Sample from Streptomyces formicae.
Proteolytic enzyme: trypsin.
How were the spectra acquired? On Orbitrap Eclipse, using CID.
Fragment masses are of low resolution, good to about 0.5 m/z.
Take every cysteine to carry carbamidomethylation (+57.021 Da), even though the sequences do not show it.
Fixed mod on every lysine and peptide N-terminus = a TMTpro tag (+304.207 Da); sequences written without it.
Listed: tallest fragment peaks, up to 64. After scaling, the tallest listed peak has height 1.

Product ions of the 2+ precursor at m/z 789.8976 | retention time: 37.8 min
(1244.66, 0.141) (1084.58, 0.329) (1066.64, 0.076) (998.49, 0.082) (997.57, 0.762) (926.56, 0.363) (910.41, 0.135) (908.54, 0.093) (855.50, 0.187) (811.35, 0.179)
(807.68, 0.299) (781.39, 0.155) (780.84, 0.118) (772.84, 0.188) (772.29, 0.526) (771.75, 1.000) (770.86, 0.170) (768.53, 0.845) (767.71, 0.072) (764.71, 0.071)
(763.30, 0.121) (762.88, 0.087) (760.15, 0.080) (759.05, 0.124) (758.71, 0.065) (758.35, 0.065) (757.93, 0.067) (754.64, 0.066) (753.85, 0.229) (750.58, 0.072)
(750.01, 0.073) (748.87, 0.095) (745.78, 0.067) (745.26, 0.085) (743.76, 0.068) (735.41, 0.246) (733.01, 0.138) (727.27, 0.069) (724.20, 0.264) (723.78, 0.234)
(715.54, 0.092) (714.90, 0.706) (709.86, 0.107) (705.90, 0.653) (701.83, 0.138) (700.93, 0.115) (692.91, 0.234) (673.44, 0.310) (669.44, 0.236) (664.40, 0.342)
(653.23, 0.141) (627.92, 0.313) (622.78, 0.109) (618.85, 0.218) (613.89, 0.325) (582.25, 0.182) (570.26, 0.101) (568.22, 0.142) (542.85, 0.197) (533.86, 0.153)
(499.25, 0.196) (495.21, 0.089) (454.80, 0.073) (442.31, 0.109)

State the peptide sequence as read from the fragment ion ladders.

With a charge of 2+, the precursor at m/z 789.8976 amounts to 1577.781 Da as a neutral molecule.

From the C-terminus, the y series, with water plus one proton (19.018) as its origin:
y? 495.21: +476.19 = an open gap
y? 582.25: +87.04 = S
y? 653.23: +70.98 = A
y? 811.35: +158.12 = perhaps A + S, or G + T (order unknown)
y? 910.41: +99.06 = V
Delta mass, final y ion to intact peptide (MH+): 668.38 = an open gap

Reading from the N-terminal end, the b series starts at a proton (1.007):
b1 442.31: +441.30 = H with the terminal +304.21
b2 570.26: +127.95 = Q
b3 669.44: +99.18 = V
b4 768.53: +99.09 = V
b5 855.50: +86.97 = S
b6 926.56: +71.06 = A
b7 997.57: +71.01 = A
b8 1084.58: +87.01 = S
b9 1244.66: +160.08 = C(+57.02)
Remaining mass between the last b ion and MH+ - H2O: 316.12 = perhaps C(+57.02) + R (order unknown)

The steps fix HQVVSAASC[gap 316.12], where a mass stands for residues that they leave open.

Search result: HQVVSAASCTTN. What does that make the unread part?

Gap 316.12 -> TTN (316.138)
Calculated mass 1577.779 Da; observed 1577.781 Da.

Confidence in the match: 99%
Ion assignments: {"b_4": 768.53, "b_7": 997.57, "b_6": 926.56, "b_8": 1084.58, "b_10^2": 673.44, "b_3": 669.44, "b_8^2": 542.85, "b_5": 855.50, "y_5": 582.25, "y_8": 811.35, "y_6": 653.23, "b_9": 1244.66, "y_9": 910.41, "precursor-18^2": 780.84, "b_1": 442.31, "b_2": 570.26, "b_6-18": 908.54, "y_4": 495.21, "b_7 M+1": 998.49, "b_8-18": 1066.64, "b_4-18": 750.58}